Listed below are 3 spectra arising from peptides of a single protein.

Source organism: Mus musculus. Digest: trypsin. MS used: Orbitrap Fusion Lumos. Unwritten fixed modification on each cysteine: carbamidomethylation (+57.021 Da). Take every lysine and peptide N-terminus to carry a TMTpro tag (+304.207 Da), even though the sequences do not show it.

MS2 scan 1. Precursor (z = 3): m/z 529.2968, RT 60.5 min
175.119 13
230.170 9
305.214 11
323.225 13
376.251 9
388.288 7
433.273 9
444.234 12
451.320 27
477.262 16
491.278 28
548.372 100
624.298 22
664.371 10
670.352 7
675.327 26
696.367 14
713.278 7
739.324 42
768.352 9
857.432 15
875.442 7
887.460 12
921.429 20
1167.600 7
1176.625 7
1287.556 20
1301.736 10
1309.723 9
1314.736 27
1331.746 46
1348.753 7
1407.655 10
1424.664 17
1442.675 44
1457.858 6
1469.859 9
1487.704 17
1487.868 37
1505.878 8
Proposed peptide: GDM(ox)DVTVPK (0.99)
Fragment annotation:
  451.320 y1
  548.372 y2
  477.262 b2
  624.298 b3
  739.324 b4
  675.327 b4-CH4SO
  875.442 b6-CH4SO
  921.429 b6-H2O
  305.214 tag ion

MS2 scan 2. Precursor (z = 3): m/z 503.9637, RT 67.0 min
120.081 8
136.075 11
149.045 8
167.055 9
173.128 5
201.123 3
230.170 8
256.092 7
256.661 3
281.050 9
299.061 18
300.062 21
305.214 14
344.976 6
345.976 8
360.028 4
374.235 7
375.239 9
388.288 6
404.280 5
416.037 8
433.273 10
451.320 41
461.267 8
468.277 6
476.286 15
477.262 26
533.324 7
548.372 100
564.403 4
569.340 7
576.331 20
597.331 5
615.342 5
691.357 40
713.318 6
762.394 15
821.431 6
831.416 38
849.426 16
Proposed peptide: GDVDASLPK (0.99)
Fragment annotation:
  451.320 y1
  548.372 y2
  477.262 b2
  576.331 b3
  691.357 b4
  762.394 b5
  849.426 b6
  831.416 b6-H2O
  821.431 a6
  173.128 int SL-CO
  201.123 int SL
  305.214 tag ion

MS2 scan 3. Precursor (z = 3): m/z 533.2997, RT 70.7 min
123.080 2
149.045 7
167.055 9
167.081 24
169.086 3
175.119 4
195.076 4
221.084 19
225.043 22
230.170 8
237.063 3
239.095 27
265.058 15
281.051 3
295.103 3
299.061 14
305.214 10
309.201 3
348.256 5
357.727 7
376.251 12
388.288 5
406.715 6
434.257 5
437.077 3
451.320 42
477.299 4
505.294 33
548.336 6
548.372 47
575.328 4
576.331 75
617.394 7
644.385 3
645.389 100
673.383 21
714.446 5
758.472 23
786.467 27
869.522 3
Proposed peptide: AEAPLPS(ph)PK (0.99)
Fragment annotation:
  451.320 y1
  548.372 y2
  406.715 y4^2+
  376.251 b1
  505.294 b2
  576.331 b3
  673.383 b4
  786.467 b5
  617.394 y3-H3PO4
  309.201 y3-H3PO4^2+
  714.446 y4-H3PO4
  357.727 y4-H3PO4^2+
  348.256 a1
  477.299 a2
  548.336 a3
  645.389 a4
  758.472 a5
  237.063 int PS(ph)-CO
  265.058 int PS(ph)
  305.214 tag ion

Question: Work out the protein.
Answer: AHNAK nucleoprotein (Ahnak, E9Q616).